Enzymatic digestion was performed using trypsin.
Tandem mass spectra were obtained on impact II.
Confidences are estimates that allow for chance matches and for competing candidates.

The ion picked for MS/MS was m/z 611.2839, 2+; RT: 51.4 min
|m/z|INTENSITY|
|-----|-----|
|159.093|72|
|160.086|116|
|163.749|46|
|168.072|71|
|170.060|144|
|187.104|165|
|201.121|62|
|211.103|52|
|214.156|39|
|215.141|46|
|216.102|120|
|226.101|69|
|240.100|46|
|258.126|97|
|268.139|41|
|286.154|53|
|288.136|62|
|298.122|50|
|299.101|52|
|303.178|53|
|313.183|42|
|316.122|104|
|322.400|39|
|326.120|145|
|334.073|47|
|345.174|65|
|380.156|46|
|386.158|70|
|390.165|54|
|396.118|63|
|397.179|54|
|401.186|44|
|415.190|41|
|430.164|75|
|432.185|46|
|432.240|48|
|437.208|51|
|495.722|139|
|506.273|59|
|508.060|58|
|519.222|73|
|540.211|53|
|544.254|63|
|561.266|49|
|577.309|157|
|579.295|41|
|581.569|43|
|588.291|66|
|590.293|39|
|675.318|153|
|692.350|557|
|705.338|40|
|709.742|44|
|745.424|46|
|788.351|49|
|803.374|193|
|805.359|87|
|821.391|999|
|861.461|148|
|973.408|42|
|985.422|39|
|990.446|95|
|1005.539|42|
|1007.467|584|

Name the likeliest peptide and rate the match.
DVWENFQQR (0.98)

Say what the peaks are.
303.178 (y(2)), 692.350 (y(5)), 821.391 (y(6)), 1007.467 (y(7)), 401.186 (b(3)), 286.154 (y(2)-NH3), 675.318 (y(5)-NH3), 803.374 (y(6)-H2O), 990.446 (y(7)-NH3), 495.722 (y(7)-NH3++), 519.222 (internal-ENFQ), 159.093 (imm. W)

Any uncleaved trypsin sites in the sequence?
No missed cleavages.

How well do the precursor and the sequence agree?
From the calculated m/z, 611.2860, an error of -3.4 ppm follows.

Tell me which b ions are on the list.
b3.

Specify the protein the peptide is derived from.
Long-chain fatty acid transport protein 5 (Slc27a5, Q9ES38), residues 414 to 422.